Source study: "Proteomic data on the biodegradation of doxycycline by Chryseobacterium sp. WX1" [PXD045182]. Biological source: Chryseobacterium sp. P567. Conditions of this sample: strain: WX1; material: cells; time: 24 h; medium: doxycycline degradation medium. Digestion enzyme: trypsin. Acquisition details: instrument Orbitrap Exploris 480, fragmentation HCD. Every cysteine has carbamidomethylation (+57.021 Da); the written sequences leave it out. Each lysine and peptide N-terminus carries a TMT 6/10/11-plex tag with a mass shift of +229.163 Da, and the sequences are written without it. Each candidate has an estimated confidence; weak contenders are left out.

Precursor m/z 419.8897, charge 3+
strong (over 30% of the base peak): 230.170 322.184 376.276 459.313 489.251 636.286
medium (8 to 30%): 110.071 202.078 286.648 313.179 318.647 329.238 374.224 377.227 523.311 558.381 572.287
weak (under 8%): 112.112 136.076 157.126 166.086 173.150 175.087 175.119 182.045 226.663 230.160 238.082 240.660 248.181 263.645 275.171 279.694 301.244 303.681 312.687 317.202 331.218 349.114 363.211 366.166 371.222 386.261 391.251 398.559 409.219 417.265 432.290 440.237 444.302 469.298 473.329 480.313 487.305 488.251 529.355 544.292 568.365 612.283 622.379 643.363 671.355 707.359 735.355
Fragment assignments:
y(1): 376.276
y(2): 523.311
y(3): 622.379
b(1): 317.202
b(2): 374.224
b(3): 489.251
b(4): 636.286
b(5): 735.355
y(2)-CH4SO: 459.313
y(3)-CH4SO: 558.381
b(4)-CH4SO: 572.287
b(5)-CH4SO: 671.355
a(5): 707.359
precursor-CH4SO+++: 398.559
tag ion: 230.170
Possible sequences:
1. SGDM[Oxidation]VM[Oxidation]K: 99%
Mods: oxidation on M4 and oxidation on M6 | Monoisotopic mass: 1256.6510 Da | Precursor error: -3.0 ppm | Order not fixed by the main ion series: none